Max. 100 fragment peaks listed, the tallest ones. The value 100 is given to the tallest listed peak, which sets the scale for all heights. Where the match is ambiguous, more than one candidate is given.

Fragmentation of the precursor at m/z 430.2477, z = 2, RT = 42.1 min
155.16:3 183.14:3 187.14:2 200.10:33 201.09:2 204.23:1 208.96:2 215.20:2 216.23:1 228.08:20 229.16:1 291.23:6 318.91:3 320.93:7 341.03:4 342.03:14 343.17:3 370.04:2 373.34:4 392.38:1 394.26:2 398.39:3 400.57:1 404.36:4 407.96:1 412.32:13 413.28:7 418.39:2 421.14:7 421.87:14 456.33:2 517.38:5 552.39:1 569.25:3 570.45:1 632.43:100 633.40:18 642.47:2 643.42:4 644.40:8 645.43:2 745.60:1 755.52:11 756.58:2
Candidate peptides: {"NIDLISGK": "confident"}
Mods: none
Calculated monoisotopic mass: 858.4811 Da
Precursor mass error: -0.3 ppm
Backbone bonds with an ion: 6 of 7
Stretches of unproven order: G7-K8
Ion assignments: 187.14 y2-NH3 | 200.10 a2 | 204.23 y2 | 228.08 b2 | 291.23 y3 | 343.17 b3 | 373.34 y7++ | 404.36 y4 | 456.33 b4 | 517.38 y5 | 569.25 b5 | 632.43 y6 | 633.40 y6 M+1

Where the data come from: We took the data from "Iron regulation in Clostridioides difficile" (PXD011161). Organism: Clostridioides difficile 050-P50-2011. Sample conditions: material: cells (cytoplasmic proteome); genotype: wild type; treatment: high iron; dose: 15 µM iron; time: exponential growth phase; medium: Clostridium difficile minimal medium (CDMM). Digested with trypsin. The instrument in this experiment was LTQ Orbitrap Elite; ions were fragmented by CID. Fragment masses are of low resolution, good to about 0.5 m/z.